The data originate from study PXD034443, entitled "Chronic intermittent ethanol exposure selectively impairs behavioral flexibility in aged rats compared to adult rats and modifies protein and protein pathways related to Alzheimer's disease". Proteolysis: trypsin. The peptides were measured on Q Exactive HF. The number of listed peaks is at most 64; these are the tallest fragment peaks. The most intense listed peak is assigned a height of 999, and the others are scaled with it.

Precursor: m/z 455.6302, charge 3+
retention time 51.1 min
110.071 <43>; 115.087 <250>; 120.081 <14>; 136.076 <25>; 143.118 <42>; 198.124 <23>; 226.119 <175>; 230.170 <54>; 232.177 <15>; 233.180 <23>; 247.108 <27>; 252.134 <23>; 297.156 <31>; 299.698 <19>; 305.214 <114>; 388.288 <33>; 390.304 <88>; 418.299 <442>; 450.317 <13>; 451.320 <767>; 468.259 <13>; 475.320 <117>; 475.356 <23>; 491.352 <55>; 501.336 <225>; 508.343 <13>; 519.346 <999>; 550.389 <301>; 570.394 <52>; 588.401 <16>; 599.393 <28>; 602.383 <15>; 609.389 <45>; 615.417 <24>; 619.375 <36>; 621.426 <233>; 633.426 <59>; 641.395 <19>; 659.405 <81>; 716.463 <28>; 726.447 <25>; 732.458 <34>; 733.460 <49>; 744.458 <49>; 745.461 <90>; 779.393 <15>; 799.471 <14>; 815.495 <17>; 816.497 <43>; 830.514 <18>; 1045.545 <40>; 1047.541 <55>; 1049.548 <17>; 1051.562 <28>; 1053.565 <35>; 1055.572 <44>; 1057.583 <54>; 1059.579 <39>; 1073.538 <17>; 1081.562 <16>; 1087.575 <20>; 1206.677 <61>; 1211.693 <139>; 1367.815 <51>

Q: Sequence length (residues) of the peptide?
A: Peptide length = 7 residues.

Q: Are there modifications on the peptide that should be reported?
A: Yes. Present: a TMTpro tag on the N-terminus and a TMTpro tag on K7.

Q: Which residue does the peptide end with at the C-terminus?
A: Lysine (K).

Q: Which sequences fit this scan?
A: (tmtpro)-LTPQAVK(tmtpro), 99%

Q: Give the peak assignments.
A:
| m/z | ion |
|---|---|
| 519.346 | b2 |
| 451.320 | y1 |
| 418.299 | b1 |
| 550.389 | y2 |
| 621.426 | y3 |
| 501.336 | b2-H2O |
| 226.119 | PQ internal |
| 305.214 | cleaved tag |
| 390.304 | a1 |
| 491.352 | a2 |
| 744.458 | b4 |
| 732.458 | y4-NH3 |
| 297.156 | PQA internal |
| 716.463 | a4 |
| 726.447 | b4-H2O |
| 198.124 | PQ-CO internal |
| 815.495 | b5 |
| 588.401 | a3 |